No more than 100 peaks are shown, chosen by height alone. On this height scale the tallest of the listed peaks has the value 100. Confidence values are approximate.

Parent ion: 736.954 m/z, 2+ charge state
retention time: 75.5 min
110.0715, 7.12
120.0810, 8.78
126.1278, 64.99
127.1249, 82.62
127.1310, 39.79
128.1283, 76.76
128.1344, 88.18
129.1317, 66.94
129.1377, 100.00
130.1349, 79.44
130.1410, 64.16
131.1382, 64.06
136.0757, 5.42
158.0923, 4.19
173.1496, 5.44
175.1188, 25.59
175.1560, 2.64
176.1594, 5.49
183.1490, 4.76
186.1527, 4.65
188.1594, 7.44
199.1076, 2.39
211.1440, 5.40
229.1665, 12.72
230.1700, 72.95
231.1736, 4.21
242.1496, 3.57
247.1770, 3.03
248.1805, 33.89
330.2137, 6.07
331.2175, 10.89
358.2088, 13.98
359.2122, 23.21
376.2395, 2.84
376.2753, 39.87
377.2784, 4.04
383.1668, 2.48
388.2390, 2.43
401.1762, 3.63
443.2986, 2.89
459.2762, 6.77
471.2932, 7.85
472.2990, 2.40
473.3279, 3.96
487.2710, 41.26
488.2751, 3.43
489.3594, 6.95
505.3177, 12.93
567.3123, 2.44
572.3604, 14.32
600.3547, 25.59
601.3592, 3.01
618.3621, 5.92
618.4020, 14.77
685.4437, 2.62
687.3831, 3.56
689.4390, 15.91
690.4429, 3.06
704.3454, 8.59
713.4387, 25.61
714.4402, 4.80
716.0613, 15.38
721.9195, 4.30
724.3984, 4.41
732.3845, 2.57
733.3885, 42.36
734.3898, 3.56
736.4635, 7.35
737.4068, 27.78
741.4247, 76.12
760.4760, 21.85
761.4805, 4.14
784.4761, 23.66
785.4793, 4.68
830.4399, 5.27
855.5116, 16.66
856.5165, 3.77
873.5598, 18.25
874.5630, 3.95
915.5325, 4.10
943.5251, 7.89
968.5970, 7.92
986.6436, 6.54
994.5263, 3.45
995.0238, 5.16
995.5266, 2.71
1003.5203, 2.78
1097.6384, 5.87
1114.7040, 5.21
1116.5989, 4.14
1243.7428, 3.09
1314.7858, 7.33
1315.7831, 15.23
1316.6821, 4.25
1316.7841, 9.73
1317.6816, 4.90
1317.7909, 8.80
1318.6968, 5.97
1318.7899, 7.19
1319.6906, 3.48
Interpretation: [TMT6plex]-EQILAALEK[TMT6plex] [confident, 99%]
Molecular formula: C61[13C]8H119N13[15N]2O19
Bonds covered: 8 of 8
Protein: Prosaposin (PSAP, F6YQM5)
Location: 429-437
Peak annotations: y1 +K[TMT6plex] 376.2753 | y2 +E 505.3177 | y3 +L 618.4020 | y4 +A 689.4390 | y5 +A 760.4760 | y6 +L 873.5598 | y7 +I 986.6436 | y8 +Q 1114.7040 | b1 +[TMT6plex]-E 359.2122 | b2 +Q 487.2710 | b3 +I 600.3547 | b4 +L 713.4387 | b5 +A 784.4761 | b6 +A 855.5116 | b7 +L 968.5970 | b8 +E 1097.6384 | a1 331.2175 | a2 459.2762 | a3 572.3604 | a4 685.4437 | tag ion 230.1700 | reporter 126.1278 | reporter 127.1249 | reporter 127.1310 | reporter 128.1283 | reporter 128.1344 | reporter 129.1317 | reporter 129.1377 | reporter 130.1349 | reporter 130.1410 | reporter 131.1382 | tag ion isotope 231.1736 | y1 isotope 377.2784 | b2 isotope 488.2751 | b3 isotope 601.3592 | y4 isotope 690.4429 | b4 isotope 714.4402 | y5 isotope 761.4805 | b5 isotope 785.4793 | b6 isotope 856.5165 | y6 isotope 874.5630
Further peaks fit a co-eluting peptide: [TMT6plex]-ELFDPIIQDR/2 at m/z 737.91, with y1 175.1188 | b2 472.2990 | b4 734.3898 | y6 741.4247 | y8 1003.5203 | y9 1116.5989

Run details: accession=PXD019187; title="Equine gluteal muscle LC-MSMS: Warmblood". The biological material was derived from Equus caballus. The study asks which molecular changes drive myofibrillar myopathy (MFM) in Warmblood horses. Gluteus medius biopsies from 5 MFM and 4 control Warmblood horses were profiled by TMT10 quantitative proteomics alongside a separate mRNA-seq dataset. Sample conditions: strain: Warmblood; material: gluteus medius muscle; mixed groups: myofibrillar myopathy and control horses in one TMT10 set; extract: RIPA buffer protein extract, tryptic peptides. Protease: trypsin. Spectrometer: Q Exactive HF.